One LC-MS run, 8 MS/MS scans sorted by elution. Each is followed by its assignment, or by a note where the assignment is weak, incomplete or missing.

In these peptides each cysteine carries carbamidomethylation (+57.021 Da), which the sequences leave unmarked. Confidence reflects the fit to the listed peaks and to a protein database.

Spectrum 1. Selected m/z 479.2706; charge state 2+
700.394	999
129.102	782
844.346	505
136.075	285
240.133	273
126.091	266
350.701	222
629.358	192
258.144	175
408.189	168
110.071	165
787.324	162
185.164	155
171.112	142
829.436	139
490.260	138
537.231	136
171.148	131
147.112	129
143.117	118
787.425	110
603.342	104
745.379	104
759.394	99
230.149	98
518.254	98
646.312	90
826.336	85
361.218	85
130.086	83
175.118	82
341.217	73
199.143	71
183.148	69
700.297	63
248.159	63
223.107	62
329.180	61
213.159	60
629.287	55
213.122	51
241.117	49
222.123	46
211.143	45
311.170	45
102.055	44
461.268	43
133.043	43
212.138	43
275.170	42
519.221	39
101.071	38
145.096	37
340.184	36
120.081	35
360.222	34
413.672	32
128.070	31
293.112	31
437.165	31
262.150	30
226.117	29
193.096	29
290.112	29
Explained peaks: 147.112 y_1 +K, 629.358 y_5, 700.394 y_6 +A, 350.701 y_6(2+), 829.436 y_7 +E, 258.144 b_2 +KE, 329.180 b_3 +A, 129.102 y_1-H2O, 130.086 y_1-NH3, 240.133 b_2-H2O, 241.117 b_2-NH3, 311.170 b_3-H2O, 230.149 a_2, 101.071 immonium Q, 102.055 immonium E
Best candidate: KEAEKQPK
Reliability: 40%
Runners-up: none of these, probability 60%

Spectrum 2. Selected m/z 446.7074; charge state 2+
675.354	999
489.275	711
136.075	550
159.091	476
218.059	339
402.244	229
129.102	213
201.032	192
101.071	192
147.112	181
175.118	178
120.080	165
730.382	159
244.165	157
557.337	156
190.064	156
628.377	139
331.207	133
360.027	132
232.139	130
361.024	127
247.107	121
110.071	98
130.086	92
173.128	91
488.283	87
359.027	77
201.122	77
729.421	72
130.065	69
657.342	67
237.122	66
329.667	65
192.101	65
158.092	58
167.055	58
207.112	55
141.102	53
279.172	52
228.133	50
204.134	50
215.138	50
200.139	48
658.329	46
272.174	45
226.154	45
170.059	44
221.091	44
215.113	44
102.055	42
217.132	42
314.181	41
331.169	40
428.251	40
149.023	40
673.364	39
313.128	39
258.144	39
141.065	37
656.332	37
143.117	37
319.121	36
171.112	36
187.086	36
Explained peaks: 175.118 y_1 +R, 232.139 y_2 +G, 331.207 y_3 +V, 402.244 y_4 +A, 489.275 y_5 +S, 675.354 y_6 +W, 218.059 b_2 +GC, 158.092 y_1-NH3, 215.113 y_2-NH3, 314.181 y_3-NH3, 657.342 y_6-H2O, 658.329 y_6-NH3, 329.667 y_6-NH3(2+), 190.064 a_2, 143.117 internal AV-CO, 171.112 internal AV, 228.133 internal AVG, 258.144 internal SAV, 159.091 immonium W
Best candidate: GCWSAVGR
Reliability: 98%
Runners-up: none
Intensity explained: 47%
Backbone bonds with an ion: 6 of 7
Residues the ladder does not order: G1-C2

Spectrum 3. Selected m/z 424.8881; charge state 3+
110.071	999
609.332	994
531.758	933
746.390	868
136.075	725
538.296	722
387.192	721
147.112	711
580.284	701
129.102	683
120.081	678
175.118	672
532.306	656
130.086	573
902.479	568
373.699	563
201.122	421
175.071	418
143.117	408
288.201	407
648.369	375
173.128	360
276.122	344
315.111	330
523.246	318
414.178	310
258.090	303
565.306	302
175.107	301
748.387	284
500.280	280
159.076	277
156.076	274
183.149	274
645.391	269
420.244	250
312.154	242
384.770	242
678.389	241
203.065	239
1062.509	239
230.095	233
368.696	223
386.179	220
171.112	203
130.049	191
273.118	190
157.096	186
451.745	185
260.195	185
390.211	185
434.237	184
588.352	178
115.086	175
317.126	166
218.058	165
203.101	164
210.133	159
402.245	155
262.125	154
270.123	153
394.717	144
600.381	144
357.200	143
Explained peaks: no ion series assigned
Best candidate: unknown

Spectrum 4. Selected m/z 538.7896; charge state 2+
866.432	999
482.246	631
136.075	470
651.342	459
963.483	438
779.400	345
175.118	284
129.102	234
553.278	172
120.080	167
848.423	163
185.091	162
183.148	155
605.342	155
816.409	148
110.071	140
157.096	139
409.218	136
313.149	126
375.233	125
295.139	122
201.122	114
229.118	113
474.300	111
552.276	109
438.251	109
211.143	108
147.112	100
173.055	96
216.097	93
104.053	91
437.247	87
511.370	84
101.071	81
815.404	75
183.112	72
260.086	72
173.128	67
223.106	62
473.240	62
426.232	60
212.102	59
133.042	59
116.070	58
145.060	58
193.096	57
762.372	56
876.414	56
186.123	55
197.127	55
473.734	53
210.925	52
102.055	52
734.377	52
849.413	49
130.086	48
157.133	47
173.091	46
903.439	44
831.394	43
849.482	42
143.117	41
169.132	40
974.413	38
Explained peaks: 175.118 y_1 +R, 409.218 y_3 +SF, 651.342 y_5 +IE, 779.400 y_6 +Q, 866.432 y_7 +S, 963.483 y_8 +P, 482.246 y_8(2+), 211.143 b_2 +IP, 426.232 b_4 +SQ, 762.372 y_6-NH3, 848.423 y_7-H2O, 849.413 y_7-NH3, 473.240 y_8-H2O(2+), 473.734 y_8-NH3(2+), 183.148 a_2, 157.096 internal PS-CO, 185.091 internal PS, 216.097 internal SQ, 295.139 internal PSQ-H2O, 313.149 internal PSQ, 101.071 immonium Q, 102.055 immonium E, 120.080 immonium F
Best candidate: IPSQIESFR
Reliability: 95%
Runners-up: none
Intensity explained: 57%
Backbone bonds with an ion: 6 of 8
Residues the ladder does not order: I5-E6, S7-F8

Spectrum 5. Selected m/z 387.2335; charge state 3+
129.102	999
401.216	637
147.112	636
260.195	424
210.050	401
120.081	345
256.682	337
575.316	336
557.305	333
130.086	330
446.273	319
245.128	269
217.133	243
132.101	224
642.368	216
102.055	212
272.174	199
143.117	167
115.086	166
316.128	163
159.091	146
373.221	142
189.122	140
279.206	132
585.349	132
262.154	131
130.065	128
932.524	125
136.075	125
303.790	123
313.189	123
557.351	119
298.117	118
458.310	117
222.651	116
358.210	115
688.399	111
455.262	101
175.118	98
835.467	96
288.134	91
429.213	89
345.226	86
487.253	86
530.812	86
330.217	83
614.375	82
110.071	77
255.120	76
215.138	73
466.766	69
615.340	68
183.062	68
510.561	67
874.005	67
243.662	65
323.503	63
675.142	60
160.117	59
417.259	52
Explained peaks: 147.112 y_1 +K, 260.195 y_2 +L, 446.273 y_3 +W, 575.316 y_4 +E, 688.399 y_5 +I, 835.467 y_6 +F, 932.524 y_7 +P, 466.766 y_7(2+), 530.812 y_8(2+) +K, 129.102 y_1-H2O, 130.086 y_1-NH3, 557.305 y_4-H2O, 455.262 b_4-NH3, 358.210 internal PFI, 373.221 internal KPF, 429.213 internal IEW, 487.253 internal PFIE, 102.055 immonium E, 120.081 immonium F, 159.091 immonium W
Best candidate: VKPFIEWLK
Reliability: 99%
Runners-up: none
Intensity explained: 47%
Backbone bonds with an ion: 8 of 8
Residues the ladder does not order: none

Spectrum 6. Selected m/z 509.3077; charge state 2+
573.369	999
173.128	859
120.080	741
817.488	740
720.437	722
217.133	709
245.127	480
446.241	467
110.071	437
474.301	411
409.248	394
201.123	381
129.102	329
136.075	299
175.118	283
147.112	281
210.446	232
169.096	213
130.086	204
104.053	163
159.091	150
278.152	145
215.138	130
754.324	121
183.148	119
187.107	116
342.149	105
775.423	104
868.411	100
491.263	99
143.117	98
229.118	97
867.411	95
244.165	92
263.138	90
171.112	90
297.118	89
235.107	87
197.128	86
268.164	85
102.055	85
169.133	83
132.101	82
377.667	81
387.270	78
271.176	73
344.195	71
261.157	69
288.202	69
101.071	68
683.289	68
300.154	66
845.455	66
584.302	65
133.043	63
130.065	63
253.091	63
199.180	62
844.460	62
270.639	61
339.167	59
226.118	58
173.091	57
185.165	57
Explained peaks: 175.118 y_1 +R, 288.202 y_2 +L, 387.270 y_3 +V, 474.301 y_4 +S, 573.369 y_5 +V, 720.437 y_6 +F, 817.488 y_7 +P, 409.248 y_7(2+), 201.123 b_2 +SI, 271.176 y_2-NH3, 173.128 a_2, 169.096 internal VS-H2O, 187.107 internal VS, 217.133 internal PF-CO, 245.127 internal PF, 344.195 internal PFV, 120.080 immonium F
Best candidate: SIPFVSVLR
Reliability: 99%
Runners-up: none
Intensity explained: 56%
Backbone bonds with an ion: 7 of 8
Residues the ladder does not order: S1-I2

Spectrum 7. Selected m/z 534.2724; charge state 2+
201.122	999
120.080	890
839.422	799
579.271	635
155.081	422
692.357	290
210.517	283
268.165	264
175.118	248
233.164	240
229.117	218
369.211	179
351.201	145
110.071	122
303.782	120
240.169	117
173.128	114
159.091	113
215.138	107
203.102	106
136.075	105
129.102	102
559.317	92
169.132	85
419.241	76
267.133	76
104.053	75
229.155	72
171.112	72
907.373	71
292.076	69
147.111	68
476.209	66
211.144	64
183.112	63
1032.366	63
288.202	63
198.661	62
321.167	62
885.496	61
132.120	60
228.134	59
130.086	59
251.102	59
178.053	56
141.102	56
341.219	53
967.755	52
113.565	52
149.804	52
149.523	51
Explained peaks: 175.118 y_1 +R, 288.202 y_2 +L, 419.241 y_3 +M, 579.271 y_4 +C, 692.357 y_5 +L, 839.422 y_6 +F, 229.117 b_2 +DI, 201.122 a_2, 292.076 internal CM, 104.053 immonium M, 120.080 immonium F
Best candidate: DIFLCMLR
Reliability: 95%
Runners-up: none
Intensity explained: 51%
Backbone bonds with an ion: 6 of 7
Residues the ladder does not order: D1-I2

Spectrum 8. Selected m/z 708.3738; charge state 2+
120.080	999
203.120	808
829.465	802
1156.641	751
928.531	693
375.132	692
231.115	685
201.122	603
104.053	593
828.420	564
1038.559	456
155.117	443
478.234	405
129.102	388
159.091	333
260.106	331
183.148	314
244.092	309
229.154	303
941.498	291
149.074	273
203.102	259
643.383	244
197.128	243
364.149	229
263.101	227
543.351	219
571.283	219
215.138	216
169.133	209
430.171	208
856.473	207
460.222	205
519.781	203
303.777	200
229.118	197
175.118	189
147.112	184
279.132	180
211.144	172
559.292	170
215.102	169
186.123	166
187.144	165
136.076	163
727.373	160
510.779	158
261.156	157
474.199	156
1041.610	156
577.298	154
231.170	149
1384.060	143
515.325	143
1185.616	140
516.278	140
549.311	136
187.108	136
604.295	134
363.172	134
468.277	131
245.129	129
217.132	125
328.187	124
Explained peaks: 175.118 y_1 +R, 515.325 y_4 +LIN, 643.383 y_5 +Q, 829.465 y_6 +W, 928.531 y_7 +V, 1041.610 y_8 +I, 1156.641 y_9 +D, 260.106 b_2 +MQ, 375.132 b_3 +D, 328.187 internal DIV, 104.053 immonium M, 159.091 immonium W
Best candidate: MQDIVWQLINR
Reliability: 98%
Runners-up: none
Intensity explained: 27%
Backbone bonds with an ion: 7 of 10
Residues the ladder does not order: M1-Q2, L8-N10

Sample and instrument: Sample source (organism): Actinia fragacea. Sample details: extract: SDT buffer protein extract, trypsin digest. The peptides result from digestion with trypsin. The instrument was Q Exactive HF, and the fragmentation method was HCD.